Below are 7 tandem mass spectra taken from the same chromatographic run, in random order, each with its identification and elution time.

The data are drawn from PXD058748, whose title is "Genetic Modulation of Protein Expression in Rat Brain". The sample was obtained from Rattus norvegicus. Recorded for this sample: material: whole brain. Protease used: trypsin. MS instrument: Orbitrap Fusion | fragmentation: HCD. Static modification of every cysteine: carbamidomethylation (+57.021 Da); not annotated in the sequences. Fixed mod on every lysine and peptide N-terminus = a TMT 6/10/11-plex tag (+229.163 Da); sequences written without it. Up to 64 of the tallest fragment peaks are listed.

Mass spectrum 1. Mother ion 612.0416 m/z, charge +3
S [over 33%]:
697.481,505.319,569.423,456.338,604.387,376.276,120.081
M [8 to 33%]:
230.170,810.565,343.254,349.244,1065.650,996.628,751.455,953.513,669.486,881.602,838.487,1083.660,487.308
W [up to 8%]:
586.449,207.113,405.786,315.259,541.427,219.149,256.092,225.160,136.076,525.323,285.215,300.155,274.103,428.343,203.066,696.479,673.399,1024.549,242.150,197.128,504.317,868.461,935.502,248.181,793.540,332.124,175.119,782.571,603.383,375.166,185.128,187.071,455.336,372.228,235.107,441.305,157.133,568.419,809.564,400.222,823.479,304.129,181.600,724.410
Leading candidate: LLIQLADSFVEK
Confidence: firm, 99%
Matched peaks: 120.08 immonium F, 157.13 internal LA-CO, 185.13 internal LA, 187.07 internal AD, 203.07 internal DS, 207.11 internal SF-CO, 230.17 cleaved tag, 235.11 internal SF, 242.15 internal IQ, 256.09 internal ADS-H2O, 274.10 internal ADS, 300.16 internal LAD, 315.26 a1, 343.25 b1, 376.28 y1, 428.34 a2, 456.34 b2, 487.31 y2-H2O, 505.32 y2, 541.43 a3, 569.42 b3, 604.39 y3, 669.49 a4, 697.48 b4, 751.46 y4, 782.57 a5, 793.54 b5-NH3, 810.57 b5, 838.49 y5, 881.60 b6, 935.50 y6-H2O, 953.51 y6, 996.63 b7, 1024.55 y7, 1065.65 b8-H2O, 1083.66 b8
RT: 64.8 min

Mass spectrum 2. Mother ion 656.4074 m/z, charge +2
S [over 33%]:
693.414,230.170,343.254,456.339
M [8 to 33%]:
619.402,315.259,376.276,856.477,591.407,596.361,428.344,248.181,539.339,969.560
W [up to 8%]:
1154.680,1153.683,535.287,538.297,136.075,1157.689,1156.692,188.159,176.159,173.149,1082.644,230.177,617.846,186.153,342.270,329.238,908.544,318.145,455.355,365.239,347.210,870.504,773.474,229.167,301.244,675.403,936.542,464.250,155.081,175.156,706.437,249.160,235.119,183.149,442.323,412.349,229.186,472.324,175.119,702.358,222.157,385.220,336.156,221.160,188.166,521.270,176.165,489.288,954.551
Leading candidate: LLYPGYK
Confidence: firm, 99%
Matched peaks: 136.08 immonium Y, 155.08 internal PG, 230.17 cleaved tag, 315.26 a1, 318.15 internal YPG, 343.25 b1, 347.21 y4++, 376.28 y1, 428.34 a2, 456.34 b2, 539.34 y2, 591.41 a3, 596.36 y3, 619.40 b3, 675.40 y4-H2O, 693.41 y4, 773.47 b5, 856.48 y5, 908.54 a6, 936.54 b6, 969.56 y6
RT: 37.0 min

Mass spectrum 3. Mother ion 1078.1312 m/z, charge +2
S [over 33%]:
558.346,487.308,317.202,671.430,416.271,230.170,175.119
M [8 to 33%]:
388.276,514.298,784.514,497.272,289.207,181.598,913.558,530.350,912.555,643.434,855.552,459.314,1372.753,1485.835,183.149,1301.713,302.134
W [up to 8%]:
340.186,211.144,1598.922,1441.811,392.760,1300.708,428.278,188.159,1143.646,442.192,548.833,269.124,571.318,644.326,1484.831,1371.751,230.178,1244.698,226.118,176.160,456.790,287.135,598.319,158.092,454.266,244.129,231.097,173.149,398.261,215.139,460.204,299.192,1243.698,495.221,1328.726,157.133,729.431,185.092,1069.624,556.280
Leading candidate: SVAALLAGTTEAILTPLER
Confidence: firm, 99%
Matched peaks: 158.09 y1-NH3, 175.12 y1, 183.15 internal PL-CO, 211.14 internal PL, 215.14 internal LT, 230.17 cleaved tag, 231.10 internal TE, 287.14 y2-NH3, 289.21 a1, 302.13 internal TEA, 317.20 b1, 340.19 internal PLE, 388.28 a2, 398.26 b2-H2O, 416.27 b2, 459.31 a3, 487.31 b3, 497.27 y4-NH3, 514.30 y4, 530.35 a4, 558.35 b4, 598.32 y5-NH3, 643.43 a5, 671.43 b5, 784.51 b6, 855.55 b7, 1069.62 p-NH3++, 1300.71 y12, 1301.71 y12 isotope, 1371.75 y13, 1484.83 y14
RT: 65.6 min

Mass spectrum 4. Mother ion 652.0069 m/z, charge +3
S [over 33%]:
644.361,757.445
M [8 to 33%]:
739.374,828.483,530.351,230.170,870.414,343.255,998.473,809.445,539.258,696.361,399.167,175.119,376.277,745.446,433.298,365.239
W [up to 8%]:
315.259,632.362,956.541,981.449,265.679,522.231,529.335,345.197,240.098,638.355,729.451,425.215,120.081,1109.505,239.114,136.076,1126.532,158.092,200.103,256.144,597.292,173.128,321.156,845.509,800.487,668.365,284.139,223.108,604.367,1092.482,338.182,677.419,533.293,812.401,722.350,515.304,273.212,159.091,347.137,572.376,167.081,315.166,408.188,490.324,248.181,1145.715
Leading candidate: IWDLAQQMSLNSYR
Confidence: firm, 99%
Matched peaks: 136.08 immonium Y, 158.09 y1-NH3, 159.09 immonium W, 175.12 y1, 200.10 internal AQ, 230.17 cleaved tag, 315.17 internal SLN, 315.26 a1, 321.16 y2-NH3, 338.18 y2, 343.26 b1, 347.14 internal QMS, 408.19 y3-NH3, 425.22 y3, 522.23 y4-NH3, 529.34 b2, 539.26 y4, 644.36 b3, 722.35 y6-NH3, 729.45 a4, 739.37 y6, 757.45 b4, 800.49 a5, 828.48 b5, 870.41 y7, 956.54 b6, 981.45 y8-NH3, 998.47 y8, 1109.51 y9-NH3, 1126.53 y9
RT: 57.6 min

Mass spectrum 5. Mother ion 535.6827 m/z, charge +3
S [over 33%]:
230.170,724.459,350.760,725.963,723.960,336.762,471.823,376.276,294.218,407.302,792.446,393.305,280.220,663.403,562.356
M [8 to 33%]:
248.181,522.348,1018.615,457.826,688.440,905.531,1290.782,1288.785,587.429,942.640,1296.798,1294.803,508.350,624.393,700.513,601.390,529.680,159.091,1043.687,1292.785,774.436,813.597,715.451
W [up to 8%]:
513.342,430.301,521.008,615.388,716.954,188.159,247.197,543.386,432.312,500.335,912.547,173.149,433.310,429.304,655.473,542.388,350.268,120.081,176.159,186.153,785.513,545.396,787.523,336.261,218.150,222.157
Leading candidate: KLIETWK
Confidence: firm, 99%
Matched peaks: 159.09 immonium W, 230.17 cleaved tag, 294.22 b1++, 350.76 b2++, 376.28 y1, 407.30 b3++, 471.82 b4++, 513.34 b5-H2O++, 522.35 b5++, 529.68 p-H2O+++, 562.36 y2, 587.43 b1, 615.39 b6++, 663.40 y3, 700.51 b2, 774.44 y4-H2O, 792.45 y4, 813.60 b3, 905.53 y5, 942.64 b4, 1018.62 y6, 1043.69 b5
RT: 33.8 min

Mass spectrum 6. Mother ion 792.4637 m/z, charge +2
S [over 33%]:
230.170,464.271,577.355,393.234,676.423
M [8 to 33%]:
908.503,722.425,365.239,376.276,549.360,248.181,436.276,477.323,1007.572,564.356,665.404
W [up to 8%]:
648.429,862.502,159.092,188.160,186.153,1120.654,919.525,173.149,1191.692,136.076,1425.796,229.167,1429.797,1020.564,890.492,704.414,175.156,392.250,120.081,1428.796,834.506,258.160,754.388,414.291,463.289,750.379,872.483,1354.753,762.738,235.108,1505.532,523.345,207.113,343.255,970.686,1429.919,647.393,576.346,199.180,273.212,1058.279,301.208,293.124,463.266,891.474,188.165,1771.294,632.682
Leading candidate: YALVWGTSTK
Confidence: firm, 99%
Matched peaks: 136.08 immonium Y, 159.09 immonium W, 230.17 cleaved tag, 365.24 a1, 376.28 y1, 393.23 b1, 436.28 a2, 464.27 b2, 477.32 y2, 549.36 a3, 564.36 y3, 577.36 b3, 647.39 y4-H2O, 648.43 a4, 665.40 y4, 676.42 b4, 704.41 y5-H2O, 722.43 y5, 834.51 a5, 862.50 b5, 890.49 y6-H2O, 891.47 y6-NH3, 908.50 y6, 919.53 b6, 1007.57 y7, 1020.56 b7, 1120.65 y8, 1191.69 y9
RT: 41.3 min

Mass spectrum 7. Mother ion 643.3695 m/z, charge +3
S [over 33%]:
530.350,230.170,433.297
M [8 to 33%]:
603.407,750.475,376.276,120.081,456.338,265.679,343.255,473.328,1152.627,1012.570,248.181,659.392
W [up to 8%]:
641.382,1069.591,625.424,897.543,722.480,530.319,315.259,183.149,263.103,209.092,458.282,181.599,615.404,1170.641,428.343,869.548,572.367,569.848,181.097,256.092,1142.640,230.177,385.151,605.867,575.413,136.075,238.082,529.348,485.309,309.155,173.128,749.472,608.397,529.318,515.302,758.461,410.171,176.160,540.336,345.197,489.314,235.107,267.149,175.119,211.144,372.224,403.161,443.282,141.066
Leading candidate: LIFFFDGTVEPGK
Confidence: firm, 99%
Matched peaks: 120.08 immonium F, 230.17 cleaved tag, 235.11 internal FD-CO, 263.10 internal FD, 265.68 y3++, 315.26 a1, 343.26 b1, 376.28 y1, 410.17 internal FFD, 428.34 a2, 433.30 y2, 456.34 b2, 530.35 y3, 575.41 a3, 603.41 b3, 641.38 y4-H2O, 659.39 y4, 722.48 a4, 750.48 b4, 758.46 y5, 869.55 a5, 897.54 b5, 1012.57 b6, 1069.59 b7, 1142.64 a8, 1152.63 b8-H2O, 1170.64 b8
RT: 62.8 min